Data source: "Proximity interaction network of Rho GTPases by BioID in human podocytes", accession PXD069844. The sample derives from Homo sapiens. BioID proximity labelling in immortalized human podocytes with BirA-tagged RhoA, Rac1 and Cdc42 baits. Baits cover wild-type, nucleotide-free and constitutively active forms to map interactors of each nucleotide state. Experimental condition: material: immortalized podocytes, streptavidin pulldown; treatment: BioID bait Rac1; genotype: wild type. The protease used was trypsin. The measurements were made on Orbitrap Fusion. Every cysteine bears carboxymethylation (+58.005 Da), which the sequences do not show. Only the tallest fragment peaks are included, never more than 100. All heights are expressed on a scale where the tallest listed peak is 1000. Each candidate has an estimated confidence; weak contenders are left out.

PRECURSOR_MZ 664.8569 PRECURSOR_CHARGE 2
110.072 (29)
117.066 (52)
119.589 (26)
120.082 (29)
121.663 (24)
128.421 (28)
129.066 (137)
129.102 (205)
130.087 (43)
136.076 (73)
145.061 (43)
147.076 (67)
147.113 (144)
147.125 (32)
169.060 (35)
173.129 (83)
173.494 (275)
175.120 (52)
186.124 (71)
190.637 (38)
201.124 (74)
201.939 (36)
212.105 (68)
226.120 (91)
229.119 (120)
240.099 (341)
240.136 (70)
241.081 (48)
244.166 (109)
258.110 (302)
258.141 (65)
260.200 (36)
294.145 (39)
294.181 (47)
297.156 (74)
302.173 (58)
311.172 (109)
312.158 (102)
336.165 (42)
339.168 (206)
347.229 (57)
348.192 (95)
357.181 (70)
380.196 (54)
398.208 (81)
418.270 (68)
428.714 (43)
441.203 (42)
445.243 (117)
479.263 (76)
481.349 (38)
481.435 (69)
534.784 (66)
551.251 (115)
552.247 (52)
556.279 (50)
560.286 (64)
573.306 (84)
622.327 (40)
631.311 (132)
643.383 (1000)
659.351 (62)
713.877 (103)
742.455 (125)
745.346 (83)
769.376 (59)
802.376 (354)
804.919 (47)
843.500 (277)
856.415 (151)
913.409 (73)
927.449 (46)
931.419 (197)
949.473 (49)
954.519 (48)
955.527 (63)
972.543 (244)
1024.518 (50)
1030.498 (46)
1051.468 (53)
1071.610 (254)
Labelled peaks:
- y1, 147.113
- y3, 347.229
- y4, 418.270
- y6, 643.383
- y7, 742.455
- y8, 843.500
- y9, 972.543
- y10, 1071.610
- b2, 258.110
- b3, 357.181
- y1-H2O, 129.102
- y1-NH3, 130.087
- y9-H2O, 954.519
- y9-NH3, 955.527
- b2-H2O, 240.099
- b2-NH3, 241.081
- b3-H2O, 339.168
- internal PQA, 297.156
- internal PQAT, 398.208
Potential peptides:
- EQVETVPQATVK 99%
Mods: none | Precursor mass error: +0.7 ppm | Share of listed intensity explained: 44% | Protein's organism: Homo sapiens | Residues the ladder does not order: E1-Q2, P7-Q8, T10-V11